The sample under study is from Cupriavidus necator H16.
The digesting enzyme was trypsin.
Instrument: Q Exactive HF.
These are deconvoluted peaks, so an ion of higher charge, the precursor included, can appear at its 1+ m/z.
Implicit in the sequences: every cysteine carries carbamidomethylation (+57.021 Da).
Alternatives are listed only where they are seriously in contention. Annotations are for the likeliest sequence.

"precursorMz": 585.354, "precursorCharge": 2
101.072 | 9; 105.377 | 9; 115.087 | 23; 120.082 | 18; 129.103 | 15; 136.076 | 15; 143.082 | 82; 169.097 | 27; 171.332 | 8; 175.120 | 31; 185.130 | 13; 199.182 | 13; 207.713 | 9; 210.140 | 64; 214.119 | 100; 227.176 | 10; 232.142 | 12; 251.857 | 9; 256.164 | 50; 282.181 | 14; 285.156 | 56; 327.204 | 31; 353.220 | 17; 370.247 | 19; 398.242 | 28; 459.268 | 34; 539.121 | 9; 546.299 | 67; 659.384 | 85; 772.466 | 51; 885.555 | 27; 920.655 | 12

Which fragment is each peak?
b3 214.119
y7 659.384
b2 143.082
y6 546.299
b4 285.156
y8 772.466
internal AAL 256.164
y5 459.268
internal AAAL 327.204
y1 175.120
b5 398.242
y9 885.555
a2 115.087
a5 370.247
internal AL 185.130
internal LL-28 199.182
y2 232.142
internal LL 227.176

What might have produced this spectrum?
AAAALLLSGAVGR (near certain, 99%)

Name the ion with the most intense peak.
The m/z 214.119 peak is b3, meaning the first 3 residues (AAA), charge 1+.